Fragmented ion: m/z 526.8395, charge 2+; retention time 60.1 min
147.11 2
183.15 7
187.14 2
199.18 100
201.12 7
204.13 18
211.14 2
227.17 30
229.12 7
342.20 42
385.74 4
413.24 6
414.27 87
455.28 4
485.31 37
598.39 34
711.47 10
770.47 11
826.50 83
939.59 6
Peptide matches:
- IIDIIAPIGK (prob. 0.99)
Mods: none
Formula: C50H89N11O13
Calculated mass: 1051.6641 Da
Backbone bonds with an ion: 8 of 9
Stretches of unproven order: P7-I8
Matched peaks:
- 147.11: y1
- 204.13: y2
- 414.27: y4
- 485.31: y5
- 598.39: y6
- 711.47: y7
- 826.50: y8
- 939.59: y9
- 227.17: b2
- 342.20: b3
- 455.28: b4
- 199.18: a2
- 183.15: int(PI-28)
- 201.12: int(ID-28)
- 211.14: int(PI)
- 229.12: int(ID)
- 413.24: int(DIIA)

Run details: Cleaved with trypsin. These spectra were measured on Q Exactive.